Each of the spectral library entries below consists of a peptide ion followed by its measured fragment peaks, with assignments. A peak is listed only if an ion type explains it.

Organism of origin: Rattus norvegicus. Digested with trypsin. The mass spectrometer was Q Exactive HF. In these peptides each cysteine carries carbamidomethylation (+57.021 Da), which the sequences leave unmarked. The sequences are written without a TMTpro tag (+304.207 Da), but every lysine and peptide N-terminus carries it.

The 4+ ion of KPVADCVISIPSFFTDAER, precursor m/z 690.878
120.081;23 imm(F)
157.097;6 internal-PS-CO
158.092;2 y1-NH3
167.082;6 internal-PS-H2O
169.134;4 internal-PV-CO
173.128;3 internal-IS-CO
175.119;14 y1
183.113;3 internal-IS-H2O
185.092;7 internal-PS
187.071;3 internal-AD
197.129;3 internal-PV
201.087;3 internal-AE
201.123;3 internal-IS
235.108;6 internal-SF
276.065;2 internal-DC
305.215;6 intact tag
314.150;5 internal-PSF-H2O
332.160;4 internal-PSF
375.199;19 y3
383.193;2 internal-PVAD
490.226;3 y4
591.273;8 y5
695.304;2 internal-PSFFTD
737.517;31 b1
738.342;14 y6
885.410;14 y7
905.643;10 a3
933.638;29 b3
954.430;2 y8-H2O
972.442;22 y8
1004.675;25 b4
1051.484;5 y9-H2O
1069.496;91 y9
1119.702;72 b5
1182.578;3 y10
1251.738;37 a6
1269.612;9 y11
1279.733;100 b6
1350.807;20 a7
1378.802;42 b7
1382.696;2 y12
1491.885;9 b8
1560.907;31 b9-H2O
1578.918;5 b9
Match confidence: very high, 99%

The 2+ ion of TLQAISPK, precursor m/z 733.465
305.214;8 intact tag
313.187;1 internal-LQA
378.267;2 a1
406.262;17 b1
451.320;12 y1
491.351;2 a2
501.335;2 b2-H2O
519.346;12 b2
548.373;57 y2
617.395;3 y3-H2O
619.409;3 a3
635.405;37 y3
647.405;24 b3
690.447;5 a4
718.442;40 b4
724.460;3 prec-H2O++
748.490;12 y4
803.531;5 a5
819.526;13 y5
831.525;39 b5
890.562;2 a6
900.546;5 b6-H2O
918.557;31 b6
930.557;4 y6-NH3
947.584;6 y6
1060.669;6 y7
1465.922;100 prec
Match confidence: very high, 99%

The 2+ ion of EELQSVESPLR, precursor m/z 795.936
175.119;5 y1
305.214;1 intact tag
368.229;4 y3-NH3
385.256;2 y3
434.257;3 b1
455.261;1 y4-NH3
472.288;10 y4
563.299;4 b2
601.330;1 y5
676.384;3 b3
700.399;1 y6
804.442;4 b4
873.462;3 b5-H2O
891.474;3 b5
915.489;2 y8
972.531;2 b6-H2O
990.544;2 b6
1028.573;6 y9
1119.585;5 b7
1157.616;6 y10
1188.607;1 b8-H2O
1206.618;3 b8
1590.865;100 prec
Match confidence: very high, 99%

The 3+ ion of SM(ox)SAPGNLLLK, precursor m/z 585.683
155.081;7 internal-PG
199.180;5 internal-LL-CO
200.139;3 internal-NL-CO
227.175;2 internal-LL
228.134;2 internal-NL
269.125;47 internal-PGN
285.156;1 internal-GNL
305.214;6 intact tag
341.220;1 internal-NLL
364.251;1 a1
382.208;19 internal-PGNL
392.246;7 b1
451.320;70 y1
475.283;2 b2-CH4SO
495.293;2 internal-PGNLL
521.271;5 b2-H2O
539.282;1 b2
546.393;1 y2-H2O
562.316;7 b3-CH4SO
564.404;92 y2
598.319;4 a3
608.303;20 b3-H2O
626.314;28 b3
633.353;21 b4-CH4SO
669.356;17 a4
677.488;35 y3
679.341;18 b4-H2O
697.351;100 b4
787.427;2 b6-CH4SO
790.572;5 y4
794.404;1 b5
851.424;8 b6
901.469;10 b7-CH4SO
904.616;1 y5
937.472;2 a7
961.637;3 y6
965.468;30 b7
1014.554;16 b8-CH4SO
1041.661;1 y7-NH3
1050.559;2 a8
1058.689;5 y7
1061.527;2 b8-NH3
1078.552;53 b8
Match confidence: very high, 99%

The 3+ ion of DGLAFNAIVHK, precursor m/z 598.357
110.071;58 imm(H)
120.081;69 imm(F)
158.092;4 internal-NA-CO
186.087;3 internal-NA
237.134;4 internal-VH
262.119;17 internal-FN
305.214;23 intact tag
333.156;8 internal-AFN
451.320;94 y1
477.264;7 b2
588.379;93 y2
590.347;33 b3
633.390;3 a4
661.384;100 b4
687.448;44 y3
780.456;5 a5
800.532;10 y4
808.453;49 b5
871.570;4 y5
894.498;4 a6
922.495;36 b6
965.537;6 a7
985.612;4 y6
993.533;78 b7
1078.623;3 a8
1106.617;17 b8
1132.679;3 y7
1203.718;2 y8
1205.683;8 b9
Match confidence: very high, 99%